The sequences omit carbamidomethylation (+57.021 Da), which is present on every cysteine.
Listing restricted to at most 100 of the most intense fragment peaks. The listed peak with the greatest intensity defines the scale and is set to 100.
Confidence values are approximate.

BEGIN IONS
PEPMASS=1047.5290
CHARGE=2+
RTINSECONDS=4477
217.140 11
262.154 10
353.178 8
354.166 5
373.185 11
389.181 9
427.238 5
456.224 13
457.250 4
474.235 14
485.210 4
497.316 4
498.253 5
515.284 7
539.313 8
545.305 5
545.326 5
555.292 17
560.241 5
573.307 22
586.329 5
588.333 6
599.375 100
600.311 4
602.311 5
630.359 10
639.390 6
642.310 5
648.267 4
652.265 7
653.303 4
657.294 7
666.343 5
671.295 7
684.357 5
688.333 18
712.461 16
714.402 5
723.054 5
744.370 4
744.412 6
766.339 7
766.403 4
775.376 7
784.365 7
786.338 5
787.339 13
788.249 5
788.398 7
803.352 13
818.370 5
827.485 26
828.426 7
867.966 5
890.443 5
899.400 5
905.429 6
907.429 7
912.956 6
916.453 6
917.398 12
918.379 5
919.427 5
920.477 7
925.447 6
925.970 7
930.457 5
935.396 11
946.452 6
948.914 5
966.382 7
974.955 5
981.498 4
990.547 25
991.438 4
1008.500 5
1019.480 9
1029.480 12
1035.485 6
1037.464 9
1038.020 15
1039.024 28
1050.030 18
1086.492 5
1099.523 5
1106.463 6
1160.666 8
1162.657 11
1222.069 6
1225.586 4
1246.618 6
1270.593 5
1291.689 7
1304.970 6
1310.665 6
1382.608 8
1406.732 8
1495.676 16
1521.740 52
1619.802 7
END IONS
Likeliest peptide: MLQTVDDMLGYDIPELLK
ID confidence: 99%
Elemental formula: C93H152N20O30S2 | Share of listed intensity explained: 48% | Cleavages seen: 10 of 17 | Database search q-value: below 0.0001 | Observed mass: 2093.043 Da | Residues whose order the peaks leave open: M1-Q3, L9-G10, P14-K18
Fragment matches:
- a2, 217.140
- b3, 373.185
- b4-H2O, 456.224
- b4, 474.235
- y9-H2O²⁺, 515.284
- b5-H2O, 555.292
- b5, 573.307
- y5, 599.375
- b6-NH3, 671.295
- b6, 688.333
- y6, 712.461
- b7-NH3, 786.338
- b7, 803.352
- y7, 827.485
- y16-H2O²⁺, 916.453
- y8, 990.547
- b9-H2O, 1029.480
- precursor-NH3²⁺, 1039.024
- b10-H2O, 1086.492
- y10, 1160.666
- y11, 1291.689
- b12, 1382.608
- y12, 1406.732
- b13, 1495.676
- y13, 1521.740

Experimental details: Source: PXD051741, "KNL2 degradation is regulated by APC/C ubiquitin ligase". Sample species: Arabidopsis thaliana. Sample details: extract: IgG bead affinity purification, in-gel tryptic digest. The sample was digested using trypsin. Spectra from maXis.